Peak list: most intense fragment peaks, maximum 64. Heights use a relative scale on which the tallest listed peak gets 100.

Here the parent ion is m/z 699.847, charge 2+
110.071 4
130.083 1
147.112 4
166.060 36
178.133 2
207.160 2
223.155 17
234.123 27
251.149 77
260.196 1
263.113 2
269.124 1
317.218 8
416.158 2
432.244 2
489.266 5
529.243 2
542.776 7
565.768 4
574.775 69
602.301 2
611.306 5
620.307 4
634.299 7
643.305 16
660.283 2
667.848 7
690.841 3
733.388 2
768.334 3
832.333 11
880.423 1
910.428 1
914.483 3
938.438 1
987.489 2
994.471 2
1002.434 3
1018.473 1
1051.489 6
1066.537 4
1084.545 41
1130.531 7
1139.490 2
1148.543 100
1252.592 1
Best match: IHPGNM(+15.99)LMGN(+0.98)GLK
Match probability: 0.99
Modifications: oxidation on M6 and deamidation on N10 | Calculated mass: 1397.6795 Da | Intensity explained: 78% | Backbone bonds with an ion: 12 of 12 | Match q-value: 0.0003 | Precursor neutral mass: 1397.679 Da
Ions assigned:
110.071 4 imm. H
130.083 1 ?
147.112 4 y1
166.060 36 ?
178.133 2 ?
207.160 2 ?
223.155 17 a2
234.123 27 ?
251.149 77 b2
260.196 1 y2
263.113 2 ?
269.124 1 int(PGN)
317.218 8 y3
416.158 2 int(PGNM(+15.99))
432.244 2 y4
489.266 5 y5
529.243 2 int(PGNM(+15.99)L)
542.776 7 y11-CH4SO^2
565.768 4 ?
574.775 69 y11^2
602.301 2 b6-CH4SO
611.306 5 y12-CH4SO^2
620.307 4 y6
634.299 7 ?
643.305 16 y12^2
660.283 2 int(PGNM(+15.99)LM)
667.848 7 parent-CH4SO^2
690.841 3 parent-H2O^2
733.388 2 y7
768.334 3 ?
832.333 11 ?
880.423 1 y8
910.428 1 b8
914.483 3 ?
938.438 1 ?
987.489 2 y10-CH4SO
994.471 2 y9
1002.434 3 ?
1018.473 1 b10-CH4SO
1051.489 6 y10
1066.537 4 ?
1084.545 41 y11-CH4SO
1130.531 7 ?
1139.490 2 b11
1148.543 100 y11
1252.592 1 b12

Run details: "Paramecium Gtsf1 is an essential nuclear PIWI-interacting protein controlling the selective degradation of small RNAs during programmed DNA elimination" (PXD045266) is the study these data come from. The sample was sourced from Paramecium triaurelia. Peptides were generated by digestion with trypsin. What were the spectra measured on? LTQ Orbitrap Elite.